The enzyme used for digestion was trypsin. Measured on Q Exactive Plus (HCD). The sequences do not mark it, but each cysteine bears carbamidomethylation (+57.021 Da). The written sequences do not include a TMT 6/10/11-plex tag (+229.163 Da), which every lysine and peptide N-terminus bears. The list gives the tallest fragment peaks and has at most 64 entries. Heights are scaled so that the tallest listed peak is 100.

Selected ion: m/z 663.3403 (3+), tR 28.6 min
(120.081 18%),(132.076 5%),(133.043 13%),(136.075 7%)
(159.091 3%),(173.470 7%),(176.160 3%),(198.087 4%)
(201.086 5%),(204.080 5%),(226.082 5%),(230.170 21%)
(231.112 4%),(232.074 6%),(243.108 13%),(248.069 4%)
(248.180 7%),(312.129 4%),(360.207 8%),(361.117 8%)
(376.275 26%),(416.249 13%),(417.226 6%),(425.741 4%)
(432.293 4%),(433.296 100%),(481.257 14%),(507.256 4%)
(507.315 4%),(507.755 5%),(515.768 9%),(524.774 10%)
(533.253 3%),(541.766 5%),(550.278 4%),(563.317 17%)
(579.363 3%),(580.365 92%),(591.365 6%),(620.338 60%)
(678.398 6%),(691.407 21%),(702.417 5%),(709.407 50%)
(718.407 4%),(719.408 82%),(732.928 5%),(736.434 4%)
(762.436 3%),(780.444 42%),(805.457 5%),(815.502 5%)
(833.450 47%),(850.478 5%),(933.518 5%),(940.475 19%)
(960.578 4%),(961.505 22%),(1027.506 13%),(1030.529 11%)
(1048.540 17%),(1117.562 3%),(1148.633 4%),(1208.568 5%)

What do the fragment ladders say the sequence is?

Precursor m/z 663.3403 at 3+ works out to 1986.999 Da neutral mass.

y series, reading in from the C-terminus, initial value water plus a proton (19.018):
y1 376.275: +357.257 = K(+229.16)
y2 433.296: +57.021 = G
y3 580.365: +147.069 = F
y4 709.407: +129.042 = E
y5 780.444: +71.037 = A
y6 940.475: +160.031 = C(+57.02)
y7 1027.506: +87.031 = S
Mass difference, last y ion to MH+: 960.50 = unidentified residues

b ions: N-terminus first, starting mass one proton (1.007):
b1 416.249: +415.242 = W with the terminal +229.16
b2 563.317: +147.068 = F
b3 620.338: +57.021 = G
b4 719.408: +99.070 = V
b5 833.450: +114.042 = N
b6 961.505: +128.055 = Q
b7 1048.540: +87.035 = S
b8 1208.568: +160.028 = C(+57.02)

Matched peptide: WFGVNQSCAEFGK. Calculated mass: 1987.003 Da.

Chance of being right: 0.99
Peak annotations: y2 at 433.296, y3 at 580.365, b4 at 719.408, b3 at 620.338, y4 at 709.407, b5 at 833.450, y5 at 780.444, y1 at 376.275, b6 at 961.505, whole tag at 230.170, a4 at 691.407, y6 at 940.475, imm(F) at 120.081, b7 at 1048.540, b2 at 563.317, imm(C(cam)) at 133.043, y7 at 1027.506, b1 at 416.249, internal NQ at 243.108, b7-H2O at 1030.529, internal CAE at 361.117, internal CA at 232.074, internal AE at 201.086, b8 at 1208.568, a5 at 805.457, internal CA-CO at 204.080, a6 at 933.518, internal SC at 248.069, y5-H2O at 762.436, imm(W) at 159.091